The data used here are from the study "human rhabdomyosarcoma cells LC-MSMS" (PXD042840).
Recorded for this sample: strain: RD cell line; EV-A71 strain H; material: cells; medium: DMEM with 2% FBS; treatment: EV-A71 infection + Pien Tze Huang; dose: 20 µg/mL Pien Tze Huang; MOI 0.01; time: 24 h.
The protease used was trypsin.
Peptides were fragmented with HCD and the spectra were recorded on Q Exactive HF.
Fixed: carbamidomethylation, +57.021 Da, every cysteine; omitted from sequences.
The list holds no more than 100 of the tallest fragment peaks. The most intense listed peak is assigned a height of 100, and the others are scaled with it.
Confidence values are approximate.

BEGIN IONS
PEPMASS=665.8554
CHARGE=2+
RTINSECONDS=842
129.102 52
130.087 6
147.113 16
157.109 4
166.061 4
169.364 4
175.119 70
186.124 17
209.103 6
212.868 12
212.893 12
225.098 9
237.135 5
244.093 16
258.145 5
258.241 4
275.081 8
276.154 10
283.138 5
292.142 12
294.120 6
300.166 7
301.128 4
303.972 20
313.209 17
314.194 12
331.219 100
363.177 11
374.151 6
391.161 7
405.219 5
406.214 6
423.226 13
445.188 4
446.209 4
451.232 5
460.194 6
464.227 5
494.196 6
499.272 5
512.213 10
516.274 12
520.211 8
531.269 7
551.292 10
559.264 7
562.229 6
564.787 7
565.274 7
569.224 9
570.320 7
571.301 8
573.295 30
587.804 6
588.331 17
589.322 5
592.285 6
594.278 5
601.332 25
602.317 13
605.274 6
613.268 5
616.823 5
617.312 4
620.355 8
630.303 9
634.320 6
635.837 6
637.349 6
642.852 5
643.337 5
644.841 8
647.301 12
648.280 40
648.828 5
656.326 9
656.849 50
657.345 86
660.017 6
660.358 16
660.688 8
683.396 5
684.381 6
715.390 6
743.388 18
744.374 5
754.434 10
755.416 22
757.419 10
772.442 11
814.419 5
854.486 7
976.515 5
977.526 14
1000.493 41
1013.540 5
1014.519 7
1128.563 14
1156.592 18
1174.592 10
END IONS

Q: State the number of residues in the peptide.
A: Number of residues: 12.

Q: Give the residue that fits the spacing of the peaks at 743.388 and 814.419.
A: The interval measures 71.031 and matches alanine (A), residue mass 71.037.

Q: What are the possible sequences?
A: GKNCVAIAADRR (0.99)

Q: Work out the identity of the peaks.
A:
ion	m/z
y1 +R	175.119
y2 +R	331.219
y7	772.442
y9(2+) +CV	516.274
y10(2+) +N	573.295
y11(2+) +K	637.349
b2 +GK	186.124
b3 +N	300.166
b4 +C	460.194
b5 +V	559.264
b6 +A	630.303
b7 +I	743.388
b8 +A	814.419
b10 +AD	1000.493
b11 +R	1156.592
y1-18	157.109
y2-18	313.209
y2-17	314.194
y4-18	499.272
y5-17	571.301
y6-18	683.396
y6-17	684.381
y7-18	754.434
y7-17	755.416
y8-17	854.486
y9-18	1013.540
y9-17	1014.519
y10-17	1128.563
y10-17(2+)	564.787
b3-17	283.138
b6-17	613.268
a5	531.269
a7	715.390
precursor-18(2+)	656.849
precursor-17(2+)	657.345
int. NC	275.081
int. NCV	374.151
int. NCVA	445.188

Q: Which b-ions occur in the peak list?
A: b2, b3, b4, b5, b6, b7, b8, b10 and b11.